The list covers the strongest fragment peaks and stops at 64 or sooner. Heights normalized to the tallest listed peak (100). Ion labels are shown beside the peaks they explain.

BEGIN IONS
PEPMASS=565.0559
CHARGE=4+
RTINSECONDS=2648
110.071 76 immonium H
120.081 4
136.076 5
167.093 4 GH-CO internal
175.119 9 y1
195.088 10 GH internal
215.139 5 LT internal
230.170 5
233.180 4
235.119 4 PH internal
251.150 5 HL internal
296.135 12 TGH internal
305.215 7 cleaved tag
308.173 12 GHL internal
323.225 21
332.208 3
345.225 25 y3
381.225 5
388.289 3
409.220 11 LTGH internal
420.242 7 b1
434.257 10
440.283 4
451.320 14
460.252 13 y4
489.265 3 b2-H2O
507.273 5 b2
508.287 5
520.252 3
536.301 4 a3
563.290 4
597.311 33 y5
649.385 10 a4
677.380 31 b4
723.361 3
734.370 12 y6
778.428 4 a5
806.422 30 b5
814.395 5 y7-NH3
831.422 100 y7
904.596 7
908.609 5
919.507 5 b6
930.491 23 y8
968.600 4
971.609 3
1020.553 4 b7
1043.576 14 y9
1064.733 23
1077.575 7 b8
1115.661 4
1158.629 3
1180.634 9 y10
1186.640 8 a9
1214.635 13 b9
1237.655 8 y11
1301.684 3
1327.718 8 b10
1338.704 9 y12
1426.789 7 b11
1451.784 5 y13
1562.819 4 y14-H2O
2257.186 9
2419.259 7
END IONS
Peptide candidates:
#1 (+304.21)-DSGIELTGHLVPHHDGLR, confident
PTMs: a TMTpro tag on the N-terminus; Chemical formula: C92[13C]7H158N28[15N]2O30; Calculated mass: 2256.1936 Da; Precursor mass error: +0.4 ppm; Intensity explained: 78%; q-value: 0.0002; Protein: Cadherin EGF LAG seven-pass G-type receptor 2 (Celsr2, A6HV01); Location: 74-91; Protein's organism: Rattus norvegicus; Observed mass: 2256.194 Da

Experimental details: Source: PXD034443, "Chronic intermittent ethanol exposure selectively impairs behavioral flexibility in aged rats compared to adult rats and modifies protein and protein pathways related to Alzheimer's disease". The sample comes from Rattus norvegicus. Recorded for this sample: material: hippocampus; time: aged (70 weeks old at start); tmt mix: ethanol gavage and water gavage rats; fraction: 20. The digestion used trypsin. MS instrument: Q Exactive HF.